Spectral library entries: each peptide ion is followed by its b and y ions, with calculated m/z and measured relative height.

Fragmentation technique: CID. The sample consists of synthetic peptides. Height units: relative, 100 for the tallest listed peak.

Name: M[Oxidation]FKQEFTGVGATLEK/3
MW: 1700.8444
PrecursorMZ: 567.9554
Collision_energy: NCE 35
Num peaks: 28
276.155 4 y2
340.657 2 b5++
359.211 6 y7++
387.721 6 y8++
389.239 2 y3
414.191 16 b6++
423.206 1 b3
438.245 10 y9++
464.715 39 b7++
490.287 9 y4
493.226 30 b8++
511.779 6 y10++
542.760 74 b9++
551.265 17 b4
561.324 51 y5
606.790 9 b11++
618.346 100 y6
657.313 2 b12++
680.307 6 b5
704.378 6 y13++
713.855 70 b13++
717.414 15 y7
774.436 29 y8
778.377 14 b14++
827.376 9 b6
875.483 11 y9
928.423 4 b7
985.445 9 b8

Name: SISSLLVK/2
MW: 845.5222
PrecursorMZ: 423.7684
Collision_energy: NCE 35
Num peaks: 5
201.123 26 b2
288.155 2 b3
559.381 2 y5
646.413 100 y6
700.424 2 b7

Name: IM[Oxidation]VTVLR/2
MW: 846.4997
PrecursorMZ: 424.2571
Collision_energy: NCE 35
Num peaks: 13
175.119 3 y1
244.663 1 y4++
261.127 34 b2
288.203 4 y2
360.195 12 b3
367.715 14 y6++
387.271 4 y3
461.243 2 b4
488.319 30 y4
560.311 1 b5
587.388 100 y5
673.395 1 b6
734.423 11 y6

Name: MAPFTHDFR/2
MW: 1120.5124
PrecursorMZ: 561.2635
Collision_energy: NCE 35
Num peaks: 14
175.119 2 y1
203.085 2 b2
287.640 3 y4++
322.187 43 y2
411.698 2 y6++
437.214 2 y3
460.225 100 y7++
495.743 8 y8++
574.273 5 y4
675.321 7 y5
685.313 1 b6
800.340 33 b7
822.389 3 y6
919.442 12 y7

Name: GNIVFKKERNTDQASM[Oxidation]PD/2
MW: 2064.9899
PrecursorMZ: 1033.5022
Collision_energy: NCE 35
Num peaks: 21
664.261 4 y6
765.905 3 b13++
768.360 1 y13++
787.482 6 b7
801.423 12 b14++
844.939 12 b15++
891.428 3 y15++
916.525 3 b8
918.457 100 b16++
966.983 6 b17++
994.378 3 y9
1072.626 3 b9
1150.479 4 y10
1186.669 4 b10
1279.522 3 y11
1287.717 3 b11
1402.744 29 b12
1407.617 6 y12
1530.802 6 b13
1601.839 6 b14
1682.780 1 y14

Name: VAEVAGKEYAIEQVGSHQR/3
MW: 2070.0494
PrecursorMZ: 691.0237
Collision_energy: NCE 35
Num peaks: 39
292.649 3 y5++
300.155 20 b3
303.178 8 y2
342.183 6 y6++
399.224 8 b4
406.212 5 y7++
440.236 9 y3
470.261 7 b5
474.245 2 b9++
509.764 5 b10++
527.282 20 b6
562.794 3 y10++
566.306 6 b11++
584.290 100 y5
630.827 8 b12++
644.326 6 y11++
655.377 7 b7
683.358 25 y6
708.847 11 y12++
744.391 9 b14++
772.901 9 b15++
784.420 5 b8
801.405 47 y14++
811.417 24 y7
836.924 75 y15++
884.947 9 b17++
886.458 37 y16++
940.460 20 y8
947.483 6 b9
948.976 11 b18++
950.979 39 y17++
986.498 22 y18++
1018.520 24 b10
1053.544 3 y9
1124.581 2 y10
1131.604 17 b11
1260.647 7 b12
1388.706 4 b13
1487.774 2 b14

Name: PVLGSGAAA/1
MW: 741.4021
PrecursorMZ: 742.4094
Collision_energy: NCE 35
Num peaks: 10
310.213 4 b3
367.234 5 b4
376.183 2 y5
433.204 11 y6
454.266 9 b5
511.287 7 b6
546.288 34 y7
582.325 48 b7
645.357 2 y8
653.362 100 b8

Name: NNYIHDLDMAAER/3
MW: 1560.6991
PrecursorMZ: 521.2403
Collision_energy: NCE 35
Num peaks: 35
175.119 13 y1
188.103 1 y3++
223.622 5 y4++
229.093 21 b2
289.142 18 y5++
304.162 13 y2
321.653 2 b5++
346.655 6 y6++
375.199 83 y3
379.167 6 b6++
392.156 25 b3
403.197 4 y7++
435.709 16 b7++
446.236 85 y4
460.711 5 y8++
493.222 44 b8++
505.241 10 b4
529.240 21 y9++
558.743 21 b9++
577.276 52 y5
585.782 80 y10++
594.261 41 b10++
629.780 10 b11++
642.299 8 b5
667.314 100 y11++
692.303 26 y6
694.301 9 b12++
724.335 25 y12++
757.326 8 b6
805.387 3 y7
870.410 5 b7
920.414 2 y8
985.437 16 b8
1057.473 1 y9
1116.478 2 b9

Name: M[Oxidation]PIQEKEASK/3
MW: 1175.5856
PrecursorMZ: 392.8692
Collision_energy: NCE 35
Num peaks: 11
147.113 1 y1
281.663 2 y5++
305.182 3 y3
346.185 1 y6++
358.180 1 b3
372.191 100 b6++
410.214 2 y7++
434.225 3 y4
466.756 10 y8++
472.231 5 b8++
515.747 25 b9++

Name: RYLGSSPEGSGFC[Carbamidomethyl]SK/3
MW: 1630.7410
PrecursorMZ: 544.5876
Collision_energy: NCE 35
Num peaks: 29
234.145 5 y2
245.642 1 b4++
332.674 3 b6++
343.152 4 y6++
371.663 24 y7++
381.201 5 b7++
394.175 9 y3
433.256 3 b3
445.722 30 b8++
474.233 26 b9++
484.711 100 y9++
490.277 3 b4
517.749 55 b10++
528.227 20 y10++
541.244 2 y4
577.309 10 b5
598.265 35 y5
600.253 3 y12++
619.794 11 b12++
656.796 2 y13++
664.341 90 b6
685.297 15 y6
699.809 7 b13++
742.319 29 y7
743.325 20 b14++
871.361 7 y8
890.437 13 b8
947.458 2 b9
968.414 5 y9

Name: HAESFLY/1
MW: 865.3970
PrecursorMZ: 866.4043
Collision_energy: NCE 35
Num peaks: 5
338.146 5 b3
425.178 6 b4
572.246 27 b5
658.308 3 y5
685.330 100 b6

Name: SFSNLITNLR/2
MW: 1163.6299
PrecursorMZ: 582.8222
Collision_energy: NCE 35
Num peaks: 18
175.119 2 y1
235.108 12 b2
288.203 10 y2
322.140 4 b3
402.246 23 y3
436.183 3 b4
465.772 13 y8++
503.294 95 y4
539.306 1 y9++
549.267 39 b5
616.378 100 y5
662.351 26 b6
729.462 17 y6
763.398 6 b7
843.505 14 y7
877.441 4 b8
930.537 46 y8
990.525 5 b9

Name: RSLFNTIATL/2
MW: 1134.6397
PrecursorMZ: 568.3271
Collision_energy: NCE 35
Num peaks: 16
233.150 37 y2
304.187 19 y3
357.224 3 b3
417.271 12 y4
452.256 20 b8++
502.780 100 b9++
504.293 8 b4
518.318 5 y5
618.336 5 b5
632.361 3 y6
719.383 17 b6
779.430 5 y7
832.468 69 b7
892.514 2 y8
903.505 69 b8
1004.552 14 b9

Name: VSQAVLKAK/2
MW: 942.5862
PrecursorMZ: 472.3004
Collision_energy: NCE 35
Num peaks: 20
147.113 4 y1
187.108 9 b2
218.150 12 y2
279.702 2 y5++
315.166 9 b3
346.245 16 y3
363.729 2 b7++
379.250 32 y7++
386.203 28 b4
399.248 3 b8++
422.766 100 y8++
459.329 49 y4
485.272 12 b5
558.397 44 y5
598.356 12 b6
629.434 69 y6
726.451 4 b7
757.493 30 y7
797.488 16 b8
844.525 12 y8